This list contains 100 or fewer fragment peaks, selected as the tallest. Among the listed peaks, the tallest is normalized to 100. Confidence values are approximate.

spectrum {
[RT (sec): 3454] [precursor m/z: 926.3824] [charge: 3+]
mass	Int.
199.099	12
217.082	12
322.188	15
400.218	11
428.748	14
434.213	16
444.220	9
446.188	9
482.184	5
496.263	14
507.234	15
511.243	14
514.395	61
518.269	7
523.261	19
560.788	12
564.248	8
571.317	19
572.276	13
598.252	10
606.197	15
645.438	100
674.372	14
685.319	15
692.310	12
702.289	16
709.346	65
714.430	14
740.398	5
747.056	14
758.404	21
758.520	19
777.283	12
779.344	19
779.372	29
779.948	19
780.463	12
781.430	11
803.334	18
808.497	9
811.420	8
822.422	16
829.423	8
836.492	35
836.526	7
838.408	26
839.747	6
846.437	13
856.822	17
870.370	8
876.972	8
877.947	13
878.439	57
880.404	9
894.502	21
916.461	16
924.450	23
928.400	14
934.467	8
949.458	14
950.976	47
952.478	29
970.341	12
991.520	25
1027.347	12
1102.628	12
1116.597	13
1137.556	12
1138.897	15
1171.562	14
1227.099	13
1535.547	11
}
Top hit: SEGDSMDDTSEGLNDSWELWNSFR, probability 90%
PTMs: none
Calculated monoisotopic mass: 2776.1195 Da
Error: +2.1 ppm
Neutral mass: 2776.125 Da
Order not shown by the fragments: S1-E2, G3-S16, W17-E18, N21-S22, F23-R24
Ion assignments: b(2) 217.082; y(2) 322.188; y(4) 523.261; y(5)-NH3 692.310; y(5) 709.346; y(6) 822.422; y(8) 1137.556; b(15)-H2O 1535.547

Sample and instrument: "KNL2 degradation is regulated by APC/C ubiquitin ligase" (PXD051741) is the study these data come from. Biological source: Arabidopsis thaliana. Recorded for this sample: extract: IgG bead affinity purification, in-gel tryptic digest. Cleavage enzyme: trypsin. Instrument | maXis.